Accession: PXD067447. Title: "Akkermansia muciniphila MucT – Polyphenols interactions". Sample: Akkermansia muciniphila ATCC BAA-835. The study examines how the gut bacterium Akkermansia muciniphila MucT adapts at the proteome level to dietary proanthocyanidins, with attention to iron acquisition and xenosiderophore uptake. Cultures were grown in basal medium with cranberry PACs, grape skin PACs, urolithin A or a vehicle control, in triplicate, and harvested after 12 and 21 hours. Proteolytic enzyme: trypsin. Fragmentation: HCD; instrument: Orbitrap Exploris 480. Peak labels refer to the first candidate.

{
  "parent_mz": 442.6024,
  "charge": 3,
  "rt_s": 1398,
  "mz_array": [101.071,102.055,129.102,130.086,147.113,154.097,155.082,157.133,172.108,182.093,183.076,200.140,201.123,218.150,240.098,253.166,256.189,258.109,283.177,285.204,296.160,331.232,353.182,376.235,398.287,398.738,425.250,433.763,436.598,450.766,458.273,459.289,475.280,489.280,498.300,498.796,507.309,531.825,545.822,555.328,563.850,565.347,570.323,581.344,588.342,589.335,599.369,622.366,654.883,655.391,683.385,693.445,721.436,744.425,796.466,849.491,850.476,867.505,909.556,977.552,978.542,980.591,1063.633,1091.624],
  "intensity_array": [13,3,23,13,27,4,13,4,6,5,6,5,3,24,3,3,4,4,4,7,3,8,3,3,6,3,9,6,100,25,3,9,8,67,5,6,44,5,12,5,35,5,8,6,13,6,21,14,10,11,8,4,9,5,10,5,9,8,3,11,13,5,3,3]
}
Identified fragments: y1 (147.113), y2 (218.150), y3 (331.232), y4 (459.289), y7 (744.425), y8^2 (450.766), y9^2 (507.309), y10^2 (563.850), y10^3 (376.235), y11^2 (599.369), b8 (867.505), y1-H2O (129.102), y1-NH3 (130.086), y2-H2O (200.140), y2-NH3 (201.123), y5-H2O (570.323), y9-H2O^2 (498.300), y9-NH3^2 (498.796), b2-H2O (182.093), b2-NH3 (183.076), b3-NH3 (296.160), b5-NH3 (565.347), b5-NH3^2 (283.177), b6-NH3 (622.366), b7-NH3 (721.436), b8-H2O (849.491), b8-NH3 (850.476), b8-H2O^2 (425.250), b9-H2O (977.552), b9-NH3 (978.542), b9-H2O^2 (489.280), b10-NH3 (1091.624), b10-H2O^2 (545.822), b11-H2O^2 (581.344), a1 (101.071), a2 (172.108), precursor-H2O^3 (436.598), internal EQ-H2O (240.098), internal EQ (258.109), imm E (102.055)
Sequences that fit:
* QALLRGVEQIAK, very high
Calculated monoisotopic mass: 1324.7827 Da
Backbone bonds with an ion: 9 of 11
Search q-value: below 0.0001